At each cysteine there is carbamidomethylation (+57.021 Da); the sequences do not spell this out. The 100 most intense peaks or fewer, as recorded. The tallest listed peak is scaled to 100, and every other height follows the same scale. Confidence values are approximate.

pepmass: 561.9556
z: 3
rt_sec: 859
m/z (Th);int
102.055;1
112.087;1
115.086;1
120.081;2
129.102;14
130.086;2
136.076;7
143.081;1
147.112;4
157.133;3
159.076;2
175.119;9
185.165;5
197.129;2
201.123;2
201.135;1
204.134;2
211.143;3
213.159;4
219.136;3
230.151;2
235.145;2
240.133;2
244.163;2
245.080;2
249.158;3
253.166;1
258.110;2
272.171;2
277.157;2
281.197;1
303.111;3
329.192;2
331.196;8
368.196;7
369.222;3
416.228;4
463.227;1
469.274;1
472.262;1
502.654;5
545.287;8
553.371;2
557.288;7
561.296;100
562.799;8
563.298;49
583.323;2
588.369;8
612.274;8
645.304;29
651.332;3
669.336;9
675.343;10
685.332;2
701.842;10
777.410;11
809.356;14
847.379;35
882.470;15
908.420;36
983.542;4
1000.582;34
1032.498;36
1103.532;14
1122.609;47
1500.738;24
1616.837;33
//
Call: LAPLDAAGKGAEEEGAGK
Estimated probability: 90%
Formula: C71H118N20O27 | Monoisotopic mass: 1682.8475 Da | Mass error: -1.5 ppm | Intensity explained: 23% | Cleavages seen: 7 of 17 | Protein match: Uncharacterized protein (CHLRE_01g012350v5, A0A2K3E5I9) | Taxon: Chlamydomonas reinhardtii | Observed mass: 1682.845 Da | Stretches of unproven order: L1-P3, D5-A6, G8-K9, G10-A16
Peaks accounted for: imm(E) (102.055) | y1-H2O (129.102) | y1-NH3 (130.086) | y1 (147.112) | a2 (157.133) | y2 (204.134) | int DAA (258.110) | y14++ (645.304) | y15++ (701.842) | y9 (847.379) | y11 (1032.498) | y12 (1103.532)

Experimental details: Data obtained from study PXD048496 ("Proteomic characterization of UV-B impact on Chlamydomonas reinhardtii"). The sample is from Chlamydomonas reinhardtii. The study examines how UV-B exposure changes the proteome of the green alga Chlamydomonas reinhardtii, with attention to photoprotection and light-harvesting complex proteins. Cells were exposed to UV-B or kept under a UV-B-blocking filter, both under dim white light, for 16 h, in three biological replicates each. Sample details: material: cells, membrane-enriched pellet; treatment: control (UV-B blocked); time: 16 h; medium: High Salt Medium. The protease used was trypsin. The data come from Q Exactive HF.